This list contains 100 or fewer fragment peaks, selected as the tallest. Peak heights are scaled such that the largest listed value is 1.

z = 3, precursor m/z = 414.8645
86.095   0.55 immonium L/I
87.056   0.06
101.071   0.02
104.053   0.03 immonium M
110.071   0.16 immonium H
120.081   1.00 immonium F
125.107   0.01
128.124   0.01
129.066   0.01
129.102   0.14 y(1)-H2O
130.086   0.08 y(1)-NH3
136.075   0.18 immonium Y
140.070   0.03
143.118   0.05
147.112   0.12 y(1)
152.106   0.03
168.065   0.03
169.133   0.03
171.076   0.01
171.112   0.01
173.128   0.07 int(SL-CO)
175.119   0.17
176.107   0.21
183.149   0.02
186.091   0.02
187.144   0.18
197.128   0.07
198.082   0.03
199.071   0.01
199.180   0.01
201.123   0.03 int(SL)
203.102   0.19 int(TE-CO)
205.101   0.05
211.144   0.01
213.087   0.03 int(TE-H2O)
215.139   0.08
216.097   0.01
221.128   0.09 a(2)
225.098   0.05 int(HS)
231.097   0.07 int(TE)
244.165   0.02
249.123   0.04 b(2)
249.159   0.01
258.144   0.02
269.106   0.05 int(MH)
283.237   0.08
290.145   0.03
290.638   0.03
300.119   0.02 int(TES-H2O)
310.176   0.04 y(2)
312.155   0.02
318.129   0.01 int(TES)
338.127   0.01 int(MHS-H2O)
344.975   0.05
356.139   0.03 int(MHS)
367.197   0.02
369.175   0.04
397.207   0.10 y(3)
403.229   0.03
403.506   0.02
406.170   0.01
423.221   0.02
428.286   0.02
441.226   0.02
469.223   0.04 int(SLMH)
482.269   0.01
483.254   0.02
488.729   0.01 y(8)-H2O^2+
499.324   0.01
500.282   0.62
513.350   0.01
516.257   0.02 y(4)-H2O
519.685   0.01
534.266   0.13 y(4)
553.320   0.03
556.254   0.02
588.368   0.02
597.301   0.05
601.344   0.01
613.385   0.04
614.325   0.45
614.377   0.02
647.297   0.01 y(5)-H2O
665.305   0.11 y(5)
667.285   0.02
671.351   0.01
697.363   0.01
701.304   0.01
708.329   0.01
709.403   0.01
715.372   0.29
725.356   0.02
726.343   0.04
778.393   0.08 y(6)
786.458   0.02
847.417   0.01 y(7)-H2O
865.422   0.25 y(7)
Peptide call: FTESLMHSYK [99%]
Modifications: none; Monoisotopic mass: 1241.5751 Da; Precursor mass error: -2.7 ppm; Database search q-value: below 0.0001; Source protein: Arrestin_C domain-containing protein (A0A3Q0KKE8); Protein positions: 268-277; Protein's organism: Schistosoma mansoni; Measured neutral mass: 1241.572 Da; Order not shown by the fragments: F1-T2
Likely interfering peptide: LTNPLDR, 2+, precursor 414.73. Ions: y(1) 175.119, b(2) 215.139, y(2) 290.145, y(3) 403.229, y(4) 500.282, y(5) 614.325, y(6) 715.372

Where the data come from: Material from Schistosoma mansoni was analysed. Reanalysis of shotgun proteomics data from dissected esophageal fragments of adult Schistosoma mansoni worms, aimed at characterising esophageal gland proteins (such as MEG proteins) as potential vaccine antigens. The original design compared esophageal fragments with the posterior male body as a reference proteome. The sample: material: esophageal fragment of adult worm; time: adult, 45 days after mouse infection. The protease here was trypsin. Acquisition was done on Q Exactive HF.